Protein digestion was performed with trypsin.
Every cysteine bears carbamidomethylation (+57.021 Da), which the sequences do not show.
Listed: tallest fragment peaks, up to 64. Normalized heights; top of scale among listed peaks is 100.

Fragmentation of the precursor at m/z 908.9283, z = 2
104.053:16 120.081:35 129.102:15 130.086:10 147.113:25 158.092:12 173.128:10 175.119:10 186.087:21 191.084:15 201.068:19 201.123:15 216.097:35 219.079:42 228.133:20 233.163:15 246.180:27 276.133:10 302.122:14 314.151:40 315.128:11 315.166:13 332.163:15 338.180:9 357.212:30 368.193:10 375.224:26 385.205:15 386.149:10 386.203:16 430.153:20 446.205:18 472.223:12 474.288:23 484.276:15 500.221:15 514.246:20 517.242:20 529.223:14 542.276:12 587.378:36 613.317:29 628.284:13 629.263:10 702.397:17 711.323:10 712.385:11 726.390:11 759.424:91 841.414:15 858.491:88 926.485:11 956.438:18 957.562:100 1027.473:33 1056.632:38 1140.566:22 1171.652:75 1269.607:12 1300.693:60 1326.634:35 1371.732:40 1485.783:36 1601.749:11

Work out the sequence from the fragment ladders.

At charge 2+, a precursor m/z of 908.9283 gives a neutral mass of 1815.842 Da.

For the y series, read from the C-terminus and start from water plus a proton (19.018):
y1 175.119: +156.101 = R
y2 338.180: +163.061 = Y
y4 542.276: +204.096 = tentatively F + G, order unknown
y5 613.317: +71.041 = A
y6 726.390: +113.073 = L/I
y7 841.414: +115.024 = D
y8 956.438: +115.024 = D
y9 1027.473: +71.035 = A
y10 1140.566: +113.093 = L/I
y11 1269.607: +129.041 = E
y12 1326.634: +57.027 = G
y14 1601.749: +275.115 = tentatively F + Q, or K + M(+15.99), order unknown
Final y -> MH+: 215.10 = tentatively N + T, or Q + S, order unknown

Result: [215.10][275.115]GELADDLA[204.096]YR, incomplete where a mass is shown. L is written for L/I.

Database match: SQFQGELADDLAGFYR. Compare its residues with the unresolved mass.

215.10 Da is SQ, whose residues add up to 215.091.
275.115 Da is FQ, whose residues add up to 275.127.
204.096 Da is GF, whose residues add up to 204.090.
Its calculated mass is 1815.843 Da, and the precursor gives 1815.842.

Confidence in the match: high, 99%
Interpreted peaks: 120.081: imm. F | 158.092: y1-NH3 | 175.119: y1 | 216.097: b2 | 276.133: AGF internal | 315.128: QGE internal | 338.180: y2 | 514.246: y9++ | 542.276: y4 | 613.317: y5 | 726.390: y6 | 841.414: y7 | 956.438: y8 | 1027.473: y9 | 1140.566: y10 | 1269.607: y11 | 1326.634: y12 | 1601.749: y14